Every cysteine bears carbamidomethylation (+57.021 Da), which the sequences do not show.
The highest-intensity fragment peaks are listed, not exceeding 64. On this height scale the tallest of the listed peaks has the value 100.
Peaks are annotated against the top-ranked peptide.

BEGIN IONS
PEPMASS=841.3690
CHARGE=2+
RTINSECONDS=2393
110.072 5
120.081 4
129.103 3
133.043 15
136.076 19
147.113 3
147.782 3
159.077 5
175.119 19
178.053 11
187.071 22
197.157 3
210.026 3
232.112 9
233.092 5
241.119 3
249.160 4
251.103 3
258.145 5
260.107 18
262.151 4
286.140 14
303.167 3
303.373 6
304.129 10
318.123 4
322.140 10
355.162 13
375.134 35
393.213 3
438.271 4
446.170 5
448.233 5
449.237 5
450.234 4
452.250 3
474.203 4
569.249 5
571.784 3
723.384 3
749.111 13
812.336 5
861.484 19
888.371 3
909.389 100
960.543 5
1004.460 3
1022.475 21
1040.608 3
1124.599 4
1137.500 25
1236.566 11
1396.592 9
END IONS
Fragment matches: immonium C(cam) at 133.043, immonium Y at 136.076, a2 at 159.077, y1 at 175.119, b2 at 187.071, int VC-CO at 232.112, a3 at 258.145, int VC at 260.107, b3 at 286.140, y2-NH3 at 318.123, int CVD at 375.134, b4 at 446.170, int VCVD at 474.203, y4 at 569.249, y7 at 812.336, y8 at 909.389, y9-H2O at 1004.460, y9 at 1022.475, y10 at 1137.500, y11 at 1236.566, y12 at 1396.592
First choice: DAVCVDLPGGEYACR, secure, 99%
Chemical formula: C69H108N20O25S2
Error: -0.1 ppm
Bonds covered: 9 of 14
Precursor neutral mass: 1680.723 Da
Stretches of unproven order: D1-A2, G9-E11, Y12-C14

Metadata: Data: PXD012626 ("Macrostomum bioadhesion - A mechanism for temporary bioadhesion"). Sample origin: Macrostomum lignano. Sample details: strain: DV1; material: tail tissue; extract: deglycosylated. Proteolysis: trypsin. Tandem mass spectra were obtained on Q Exactive by means of HCD fragmentation.